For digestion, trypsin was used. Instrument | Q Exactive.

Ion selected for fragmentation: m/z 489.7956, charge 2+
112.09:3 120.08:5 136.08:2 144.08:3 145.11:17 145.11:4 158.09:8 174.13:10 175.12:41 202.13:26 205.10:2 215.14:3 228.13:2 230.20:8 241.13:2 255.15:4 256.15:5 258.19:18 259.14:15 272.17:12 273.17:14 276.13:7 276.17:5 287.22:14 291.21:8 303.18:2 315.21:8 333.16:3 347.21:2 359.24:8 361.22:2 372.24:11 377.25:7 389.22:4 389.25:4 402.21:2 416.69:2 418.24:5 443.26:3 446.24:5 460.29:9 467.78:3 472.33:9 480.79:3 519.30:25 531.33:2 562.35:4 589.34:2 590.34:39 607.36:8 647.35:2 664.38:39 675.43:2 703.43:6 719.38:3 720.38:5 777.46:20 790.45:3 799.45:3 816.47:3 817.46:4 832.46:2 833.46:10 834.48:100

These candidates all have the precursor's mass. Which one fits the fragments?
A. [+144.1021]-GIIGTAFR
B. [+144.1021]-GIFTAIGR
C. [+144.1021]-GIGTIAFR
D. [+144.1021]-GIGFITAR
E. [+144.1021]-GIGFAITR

Choice E, [+144.1021]-GIGFAITR. The b and y ion matches total 5 for A, 5 for B, 7 for C, 10 for D and 13 for E.

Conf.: 99%
Identified fragments:
175.12	y1
664.38	y6
590.34	b5
202.13	b1
519.30	b4
777.46	y7
145.11	tag ion
259.14	y2-NH3
287.22	a2
372.24	b3
174.13	a1
460.29	y4
158.09	y1-NH3
315.21	b2
607.36	y5
276.13	int GFA
703.43	b6
120.08	imm(F)
276.17	y2
389.22	int IGFA
562.35	a5
389.25	y3
480.79	parent-H2O 2+
112.09	imm(R-NH3)
215.14	int IT
443.26	y4-NH3
675.43	a6
205.10	int GF
589.34	y5-H2O
647.35	y6-NH3